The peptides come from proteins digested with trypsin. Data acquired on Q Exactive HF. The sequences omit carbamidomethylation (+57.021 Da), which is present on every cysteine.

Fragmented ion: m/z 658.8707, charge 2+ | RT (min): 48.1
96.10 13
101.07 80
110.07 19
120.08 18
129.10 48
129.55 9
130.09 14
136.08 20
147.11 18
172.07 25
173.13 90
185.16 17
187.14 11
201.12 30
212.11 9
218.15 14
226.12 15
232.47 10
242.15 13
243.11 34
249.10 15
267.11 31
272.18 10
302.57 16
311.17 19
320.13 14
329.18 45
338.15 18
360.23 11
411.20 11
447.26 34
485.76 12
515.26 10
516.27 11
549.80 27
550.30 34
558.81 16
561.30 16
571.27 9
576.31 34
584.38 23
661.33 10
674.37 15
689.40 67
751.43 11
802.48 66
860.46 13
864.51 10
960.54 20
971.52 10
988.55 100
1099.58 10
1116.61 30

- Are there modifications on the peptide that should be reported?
  No, none.

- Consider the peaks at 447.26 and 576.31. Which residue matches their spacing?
  The two peaks differ by 129.05; this matches glutamate (E), residue mass 129.04.

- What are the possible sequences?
  SLQWLLESGRK (very strong)

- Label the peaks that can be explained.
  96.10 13 ?
101.07 80 Imm-Q
110.07 19 ?
120.08 18 ?
129.10 48 y1-H2O
129.55 9 ?
130.09 14 y1-NH3
136.08 20 ?
147.11 18 y1
172.07 25 ?
173.13 90 a2
185.16 17 ?
187.14 11 ?
201.12 30 b2
212.11 9 ?
218.15 14 ?
226.12 15 ?
232.47 10 ?
242.15 13 int LQ
243.11 34 ?
249.10 15 ?
267.11 31 ?
272.18 10 ?
302.57 16 ?
311.17 19 b3-H2O
320.13 14 ?
329.18 45 b3
338.15 18 ?
360.23 11 y3
411.20 11 ?
447.26 34 y4
485.76 12 ?
515.26 10 b4
516.27 11 ?
549.80 27 y9-H2O^2+
550.30 34 y9-NH3^2+
558.81 16 y9^2+
561.30 16 ?
571.27 9 ?
576.31 34 y5
584.38 23 ?
661.33 10 ?
674.37 15 ?
689.40 67 y6
751.43 11 ?
802.48 66 y7
860.46 13 ?
864.51 10 ?
960.54 20 ?
971.52 10 y8-NH3
988.55 100 y8
1099.58 10 y9-NH3
1116.61 30 y9

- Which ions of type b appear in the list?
  b2, b3 and b4.

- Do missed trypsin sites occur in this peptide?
  Count: 1. Location: after R10.

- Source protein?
  Cholesterol oxidase (ASPBRDRAFT_204420, A0A1L9URA2), residues 1185 to 1195.

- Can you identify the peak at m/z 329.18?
  What appears at m/z 329.18 is b3, namely the first 3 residues (SLQ), charge 1+.